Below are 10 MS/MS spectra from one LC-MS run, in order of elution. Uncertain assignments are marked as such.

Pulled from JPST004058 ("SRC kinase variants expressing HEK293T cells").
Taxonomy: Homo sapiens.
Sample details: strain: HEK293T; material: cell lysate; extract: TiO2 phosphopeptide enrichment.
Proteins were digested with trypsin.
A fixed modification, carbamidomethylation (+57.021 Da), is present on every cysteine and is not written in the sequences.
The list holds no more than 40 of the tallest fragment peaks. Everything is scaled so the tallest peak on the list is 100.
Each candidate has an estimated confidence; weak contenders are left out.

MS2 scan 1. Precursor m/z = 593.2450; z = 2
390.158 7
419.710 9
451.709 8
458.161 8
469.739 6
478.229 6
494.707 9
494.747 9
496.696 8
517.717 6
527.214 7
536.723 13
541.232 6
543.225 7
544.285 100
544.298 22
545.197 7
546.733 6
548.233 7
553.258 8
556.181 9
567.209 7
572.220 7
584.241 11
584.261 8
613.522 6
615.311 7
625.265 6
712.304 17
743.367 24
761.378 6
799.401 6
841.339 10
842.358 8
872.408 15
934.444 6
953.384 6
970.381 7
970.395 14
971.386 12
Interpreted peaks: 625.27 -> y5; 712.30 -> y6 +S; 841.34 -> y7 +E; 970.38 -> y8 +E; 743.37 -> y7-98; 872.41 -> y8-98; 527.21 -> y9-18^2+; 584.24 -> parent-18^2+
Sequence: NTEESSS[Phospho]PVR [favoured, 70%] or NTEESS[Phospho]SPVR [outside chance, 15%]
These differ only in where the modification sits.
Measured neutral mass: 1184.475 Da

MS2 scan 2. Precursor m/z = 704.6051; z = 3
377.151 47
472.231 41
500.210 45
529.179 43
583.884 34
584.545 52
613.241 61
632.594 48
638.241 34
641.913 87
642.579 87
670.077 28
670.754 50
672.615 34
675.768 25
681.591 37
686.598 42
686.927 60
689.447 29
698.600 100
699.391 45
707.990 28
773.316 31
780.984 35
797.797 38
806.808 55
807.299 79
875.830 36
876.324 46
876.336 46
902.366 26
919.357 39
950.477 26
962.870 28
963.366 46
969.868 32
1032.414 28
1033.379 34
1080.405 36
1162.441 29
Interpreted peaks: 806.81 -> y13^2+; 641.91 -> y16^3+ +SSH; 500.21 -> b5; 773.32 -> b8 +GTD; 902.37 -> b9 +E; 1033.38 -> b10 +M; 1162.44 -> b11 +E; 797.80 -> y13-18^2+; 698.60 -> parent-18^3+
Sequence: STSSHGTDEMESSSY[Phospho]RDR [uncertain, 45%] or STSSHGTDEMESS[Phospho]SYRDR [outside chance, 15%] or STSSHGTDEMESSS[Phospho]YRDR [outside chance, 15%] or STSSHGTDEMES[Phospho]SSYRDR [outside chance, 10%]
These differ only in where the modification sits.
Measured neutral mass: 2110.793 Da

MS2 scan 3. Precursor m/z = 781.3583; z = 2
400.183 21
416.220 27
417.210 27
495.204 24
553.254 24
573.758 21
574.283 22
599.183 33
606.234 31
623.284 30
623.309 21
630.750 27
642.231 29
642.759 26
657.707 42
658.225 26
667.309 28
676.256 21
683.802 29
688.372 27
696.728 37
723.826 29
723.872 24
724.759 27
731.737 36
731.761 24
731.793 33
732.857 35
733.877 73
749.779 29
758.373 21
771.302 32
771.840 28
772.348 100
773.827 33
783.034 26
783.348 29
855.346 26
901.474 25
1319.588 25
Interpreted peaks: 688.37 -> y6; 573.76 -> y10^2+; 416.22 -> b4; 574.28 -> b6 +AS; 772.35 -> parent-18^2+
Sequence: KDTAASGY[Phospho]GTQNIR [outside chance, 30%] or KDTAAS[Phospho]GYGTQNIR [outside chance, 25%]
These differ only in where the modification sits.
Measured neutral mass: 1560.702 Da

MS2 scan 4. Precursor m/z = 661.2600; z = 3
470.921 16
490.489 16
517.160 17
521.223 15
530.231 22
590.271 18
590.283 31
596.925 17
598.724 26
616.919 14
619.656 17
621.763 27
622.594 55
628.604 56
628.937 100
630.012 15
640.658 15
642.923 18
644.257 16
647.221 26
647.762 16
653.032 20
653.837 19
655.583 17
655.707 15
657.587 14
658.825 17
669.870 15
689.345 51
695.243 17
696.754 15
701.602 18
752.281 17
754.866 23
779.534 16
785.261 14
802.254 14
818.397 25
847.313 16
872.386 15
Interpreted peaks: 590.28 -> y5; 689.35 -> y6 +V; 818.40 -> y7 +E; 647.22 -> b11^2+; 696.75 -> b12^2+ +V; 530.23 -> y10-18^2+; 647.76 -> b12-98^2+; 752.28 -> b13-18^2+; 628.60 -> parent-98^3+; 655.58 -> parent-17^3+; 628.94 -> parent-98^3+ iso1
Sequence: VQEHEDS[Phospho]GDSEVENEAK [uncertain, 45%] or VQEHEDSGDS[Phospho]EVENEAK [outside chance, 15%]
These differ only in where the modification sits.
Measured neutral mass: 1980.758 Da

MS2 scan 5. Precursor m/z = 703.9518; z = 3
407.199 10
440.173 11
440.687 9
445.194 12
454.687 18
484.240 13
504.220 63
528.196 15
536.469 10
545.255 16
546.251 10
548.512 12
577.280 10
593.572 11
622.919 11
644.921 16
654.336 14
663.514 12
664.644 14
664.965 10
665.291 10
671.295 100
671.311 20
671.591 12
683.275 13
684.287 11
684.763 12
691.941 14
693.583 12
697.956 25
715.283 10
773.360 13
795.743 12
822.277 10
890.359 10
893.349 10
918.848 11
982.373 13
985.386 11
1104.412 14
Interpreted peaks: 577.28 -> y5; 593.57 -> y15^3+; 454.69 -> b8^2+; 504.22 -> b9^2+ +V; 982.37 -> b17^2+; 890.36 -> b8-18; 671.30 -> parent-98^3+; 697.96 -> parent-18^3+; 440.17 -> internal HMNG
Sequence: [Acetyl]-TTSHMNGHVTEES[Phospho]DSEVK [uncertain, 50%] or [Acetyl]-TTSHMNGHVTEESDS[Phospho]EVK [outside chance, 5%] or [Acetyl]-TTSHMNGHVT[Phospho]EESDSEVK [outside chance, 5%]
These differ only in where the modification sits.
Measured neutral mass: 2108.834 Da

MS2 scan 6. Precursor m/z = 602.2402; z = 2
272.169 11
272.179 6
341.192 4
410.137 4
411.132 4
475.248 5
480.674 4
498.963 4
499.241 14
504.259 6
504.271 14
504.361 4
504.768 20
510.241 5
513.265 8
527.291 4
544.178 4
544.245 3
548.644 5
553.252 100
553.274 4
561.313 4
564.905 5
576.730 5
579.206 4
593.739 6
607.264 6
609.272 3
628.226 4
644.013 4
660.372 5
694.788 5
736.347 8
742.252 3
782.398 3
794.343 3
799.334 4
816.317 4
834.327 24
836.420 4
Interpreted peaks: 272.17 -> y2 +PR; 607.26 -> y5 +PAS[Phospho]; 411.13 -> b3 +S[Phospho]RS; 341.19 -> y3-98; 782.40 -> y7-98; 499.24 -> b4-98; 579.21 -> b4-18; 834.33 -> b7-98; 553.25 -> parent-98^2+
Sequence: S[Phospho]RSWPAS[Phospho]PR [probable, 90%] or SRS[Phospho]WPAS[Phospho]PR [outside chance, 5%]
These differ only in where the modification sits.
Mods: phosphorylation on S1 and phosphorylation on S7
Elemental formula: C45H72N16O19P2
Bonds covered: 3 of 8
Measured neutral mass: 1202.466 Da

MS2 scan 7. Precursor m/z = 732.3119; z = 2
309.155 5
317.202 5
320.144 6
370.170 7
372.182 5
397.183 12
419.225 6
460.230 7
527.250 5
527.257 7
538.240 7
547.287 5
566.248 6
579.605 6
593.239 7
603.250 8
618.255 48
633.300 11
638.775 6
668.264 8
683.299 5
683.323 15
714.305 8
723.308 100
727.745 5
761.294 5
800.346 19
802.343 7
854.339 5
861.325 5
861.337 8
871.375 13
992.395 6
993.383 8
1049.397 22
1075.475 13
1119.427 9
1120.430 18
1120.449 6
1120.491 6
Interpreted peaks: 800.35 -> y5; 871.38 -> y6 +A; 1075.48 -> y8 +GF; 538.24 -> y8^2+; 618.26 -> y9^2+ +C; 593.24 -> b5; 683.32 -> parent-98^2+; 723.31 -> parent-18^2+
Sequence: EVCGFAPY[Phospho]ERR [probable, 90%]
Mods: phosphorylation on Y8
Elemental formula: C60H91N18O21PS
Bonds covered: 4 of 10
Measured neutral mass: 1462.609 Da

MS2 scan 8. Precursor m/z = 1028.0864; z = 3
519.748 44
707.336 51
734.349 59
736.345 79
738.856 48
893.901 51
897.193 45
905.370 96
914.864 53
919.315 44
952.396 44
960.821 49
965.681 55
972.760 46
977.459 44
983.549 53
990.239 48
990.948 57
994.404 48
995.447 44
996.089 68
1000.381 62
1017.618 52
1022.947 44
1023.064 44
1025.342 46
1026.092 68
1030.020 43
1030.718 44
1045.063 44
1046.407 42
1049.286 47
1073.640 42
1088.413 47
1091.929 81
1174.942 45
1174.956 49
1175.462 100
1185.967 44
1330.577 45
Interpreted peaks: 734.35 -> y8; 977.46 -> y11 +GSV; 738.86 -> y16^2+; 1174.96 -> b22^2+; 1175.46 -> b22^2+ iso1
Sequence: EDKS[Phospho]PSEESAPTTS[Phospho]PESVSGSVPSSGSSGR [outside chance, 10%] or EDKS[Phospho]PSEES[Phospho]APTTSPESVSGSVPSSGSSGR [outside chance, 10%] or EDKS[Phospho]PS[Phospho]EESAPTTSPESVSGSVPSSGSSGR [outside chance, 5%] or EDKSPSEES[Phospho]APTTS[Phospho]PESVSGSVPSSGSSGR [outside chance, 5%]
These differ only in where the modification sits.
Measured neutral mass: 3081.237 Da

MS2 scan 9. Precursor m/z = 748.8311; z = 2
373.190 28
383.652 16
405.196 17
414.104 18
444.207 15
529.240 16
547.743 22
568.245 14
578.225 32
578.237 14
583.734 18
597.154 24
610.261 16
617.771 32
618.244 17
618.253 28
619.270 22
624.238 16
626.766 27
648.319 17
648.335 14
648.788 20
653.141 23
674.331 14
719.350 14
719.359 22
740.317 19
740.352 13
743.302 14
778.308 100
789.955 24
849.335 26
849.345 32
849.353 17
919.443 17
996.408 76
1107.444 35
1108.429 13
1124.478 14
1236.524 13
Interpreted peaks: 578.23 -> y4; 778.31 -> y6 +AE; 849.34 -> y7 +A; 996.41 -> y8 +F; 1124.48 -> y9 +Q; 626.77 -> y10^2+ +Q; 373.19 -> b3 +MIQ; 648.32 -> b5 +QF; 719.36 -> b6 +A; 919.44 -> b8 +AE; 1107.44 -> y9-17; 617.77 -> y10-18^2+; 618.25 -> y10-17^2+; 740.32 -> parent-17^2+
Sequence: MIQQFAAEY[Phospho]TSK [secure, 98%]
Mods: phosphorylation on Y9
Elemental formula: C63H98N15O23PS
Bonds covered: 6 of 11
Measured neutral mass: 1495.648 Da

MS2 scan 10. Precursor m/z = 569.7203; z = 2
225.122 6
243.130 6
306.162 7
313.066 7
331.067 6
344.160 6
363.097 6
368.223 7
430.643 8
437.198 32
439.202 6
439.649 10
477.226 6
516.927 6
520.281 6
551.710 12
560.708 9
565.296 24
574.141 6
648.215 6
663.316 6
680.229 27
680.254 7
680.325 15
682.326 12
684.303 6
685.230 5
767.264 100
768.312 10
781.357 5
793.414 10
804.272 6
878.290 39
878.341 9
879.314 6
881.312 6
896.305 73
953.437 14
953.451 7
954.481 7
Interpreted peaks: 306.16 -> y2 +MR; 437.20 -> y3 +M; 680.23 -> y4 +Y[Phospho]; 767.26 -> y5 +S; 896.31 -> y6 +E; 243.13 -> b2 +EL; 878.29 -> y6-18; 439.65 -> y6-18^2+; 225.12 -> b2-18; 560.71 -> parent-18^2+; 331.07 -> internal SY[Phospho]
Sequence: ELESY[Phospho]MMR [secure, 99%]
Mods: phosphorylation on Y5
Elemental formula: C44H72N11O18PS2
Bonds covered: 5 of 7
Measured neutral mass: 1137.426 Da